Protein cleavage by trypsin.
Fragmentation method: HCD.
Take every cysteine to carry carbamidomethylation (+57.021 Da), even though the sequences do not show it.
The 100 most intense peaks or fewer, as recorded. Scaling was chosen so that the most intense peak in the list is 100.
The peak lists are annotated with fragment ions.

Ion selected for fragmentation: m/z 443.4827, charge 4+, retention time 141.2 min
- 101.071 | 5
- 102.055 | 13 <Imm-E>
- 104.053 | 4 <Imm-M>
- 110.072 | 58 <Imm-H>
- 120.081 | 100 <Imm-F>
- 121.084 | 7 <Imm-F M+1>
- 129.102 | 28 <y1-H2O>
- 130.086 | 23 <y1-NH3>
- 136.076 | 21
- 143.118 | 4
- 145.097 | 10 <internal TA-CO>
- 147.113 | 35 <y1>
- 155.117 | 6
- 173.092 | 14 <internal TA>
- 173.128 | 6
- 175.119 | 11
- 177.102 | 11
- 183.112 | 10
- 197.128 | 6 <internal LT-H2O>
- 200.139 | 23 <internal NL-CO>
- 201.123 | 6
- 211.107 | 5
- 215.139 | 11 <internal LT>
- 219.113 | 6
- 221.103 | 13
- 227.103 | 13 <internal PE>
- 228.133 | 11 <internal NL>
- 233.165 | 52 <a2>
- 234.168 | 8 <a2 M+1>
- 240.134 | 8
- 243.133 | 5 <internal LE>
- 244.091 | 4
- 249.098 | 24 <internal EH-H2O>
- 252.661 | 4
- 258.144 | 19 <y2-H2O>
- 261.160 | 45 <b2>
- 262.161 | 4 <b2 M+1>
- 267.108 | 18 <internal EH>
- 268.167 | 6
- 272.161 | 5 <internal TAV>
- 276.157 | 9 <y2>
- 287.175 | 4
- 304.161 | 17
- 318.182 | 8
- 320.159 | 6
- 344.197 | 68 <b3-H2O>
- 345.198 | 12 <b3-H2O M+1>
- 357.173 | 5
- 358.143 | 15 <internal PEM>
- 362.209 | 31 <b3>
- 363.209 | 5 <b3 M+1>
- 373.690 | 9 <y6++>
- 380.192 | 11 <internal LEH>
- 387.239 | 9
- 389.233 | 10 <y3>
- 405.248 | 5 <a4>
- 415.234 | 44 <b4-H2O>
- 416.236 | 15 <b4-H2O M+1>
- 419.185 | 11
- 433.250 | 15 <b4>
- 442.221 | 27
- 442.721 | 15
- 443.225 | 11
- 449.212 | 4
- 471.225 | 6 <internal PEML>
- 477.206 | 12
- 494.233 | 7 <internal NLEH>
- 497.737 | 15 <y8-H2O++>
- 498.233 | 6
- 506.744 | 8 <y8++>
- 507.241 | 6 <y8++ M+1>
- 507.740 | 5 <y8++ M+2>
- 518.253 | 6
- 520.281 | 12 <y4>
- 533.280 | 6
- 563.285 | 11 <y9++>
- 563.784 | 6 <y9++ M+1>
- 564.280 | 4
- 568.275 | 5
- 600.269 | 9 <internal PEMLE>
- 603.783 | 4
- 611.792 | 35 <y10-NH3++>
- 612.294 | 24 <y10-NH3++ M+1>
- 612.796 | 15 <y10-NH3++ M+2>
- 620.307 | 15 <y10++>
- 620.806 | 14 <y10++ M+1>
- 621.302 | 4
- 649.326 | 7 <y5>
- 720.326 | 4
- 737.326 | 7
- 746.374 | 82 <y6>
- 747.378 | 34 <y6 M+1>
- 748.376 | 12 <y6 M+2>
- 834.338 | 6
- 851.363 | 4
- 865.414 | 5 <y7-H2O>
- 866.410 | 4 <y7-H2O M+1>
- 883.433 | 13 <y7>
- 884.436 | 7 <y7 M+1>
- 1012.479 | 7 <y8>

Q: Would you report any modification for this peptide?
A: No, none to report.

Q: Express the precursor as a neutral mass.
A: Computed: 1769.902 Da. Method: (m/z − 1.00728) × 4.

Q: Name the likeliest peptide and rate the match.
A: FLTAVNLEHPEMLEK, probability 0.99

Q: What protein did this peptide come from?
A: Glutathione S-transferase kappa 1 (GSTK1, Q9Y2Q3), residues 102 to 116.

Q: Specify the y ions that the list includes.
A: y1, y2, y3, y4, y5, y6, y7, y8, y9 and y10.

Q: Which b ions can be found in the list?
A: b2, b3 and b4.